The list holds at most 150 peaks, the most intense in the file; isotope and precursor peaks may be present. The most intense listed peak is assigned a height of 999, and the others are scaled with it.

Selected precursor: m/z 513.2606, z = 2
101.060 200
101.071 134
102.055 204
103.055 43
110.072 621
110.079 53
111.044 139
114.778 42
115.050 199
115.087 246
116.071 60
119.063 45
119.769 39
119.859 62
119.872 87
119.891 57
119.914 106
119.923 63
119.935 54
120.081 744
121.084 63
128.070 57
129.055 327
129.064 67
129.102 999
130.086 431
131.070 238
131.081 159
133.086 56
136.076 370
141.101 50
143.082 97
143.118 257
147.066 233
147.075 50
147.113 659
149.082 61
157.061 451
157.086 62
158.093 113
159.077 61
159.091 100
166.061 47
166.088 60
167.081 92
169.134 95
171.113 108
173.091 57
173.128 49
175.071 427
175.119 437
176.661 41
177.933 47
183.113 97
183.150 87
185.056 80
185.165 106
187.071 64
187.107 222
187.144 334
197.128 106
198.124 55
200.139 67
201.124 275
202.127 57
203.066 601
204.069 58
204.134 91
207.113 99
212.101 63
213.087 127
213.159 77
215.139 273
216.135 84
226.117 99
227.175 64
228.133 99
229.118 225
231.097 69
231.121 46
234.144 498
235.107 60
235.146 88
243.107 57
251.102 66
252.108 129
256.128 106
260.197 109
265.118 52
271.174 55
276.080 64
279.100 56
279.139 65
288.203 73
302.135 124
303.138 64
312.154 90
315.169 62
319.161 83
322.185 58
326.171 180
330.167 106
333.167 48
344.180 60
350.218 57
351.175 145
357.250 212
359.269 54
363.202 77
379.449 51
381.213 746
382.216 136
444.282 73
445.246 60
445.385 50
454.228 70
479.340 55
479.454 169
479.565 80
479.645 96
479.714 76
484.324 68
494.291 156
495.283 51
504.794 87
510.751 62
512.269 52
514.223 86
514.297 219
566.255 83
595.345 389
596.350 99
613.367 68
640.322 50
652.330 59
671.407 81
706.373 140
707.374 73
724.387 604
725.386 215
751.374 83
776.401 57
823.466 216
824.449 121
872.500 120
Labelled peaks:
  147.113 y(1) +K
  234.144 y(2) +S
  381.213 y(3) +F
  494.291 y(4) +I
  595.345 y(5) +T
  724.387 y(6) +E
  203.066 b(2) +SD
  302.135 b(3) +V
  129.102 y(1)-H2O
  130.086 y(1)-NH3
  216.135 y(2)-H2O
  363.202 y(3)-H2O
  706.373 y(6)-H2O
  185.056 b(2)-H2O
  175.071 a(2)
  312.154 int VET-H2O
  326.171 int ETI-H2O
  330.167 int VET
  344.180 int ETI
  102.055 immonium E
  120.081 immonium F
  121.084 immonium F 13C
  204.069 b(2) 13C
  235.146 y(2) 13C
  382.216 y(3) 13C
  596.350 y(5) 13C
  707.374 y(6)-H2O 13C
  725.386 y(6) 13C
Shortlist: {"SDVETIFSK": 0.99}
Modifications: none
Formula: C45H72N10O17
Calculated monoisotopic mass: 1024.5077 Da
Intensity explained: 39%
Bonds covered: 7 of 8
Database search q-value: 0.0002

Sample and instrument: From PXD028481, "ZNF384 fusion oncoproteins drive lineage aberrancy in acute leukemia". Sample species: Homo sapiens. Sample conditions: extract: RIME chromatin immunoprecipitation. Peptides were generated by digestion with trypsin. Tandem mass spectra were obtained on Q Exactive by means of HCD fragmentation.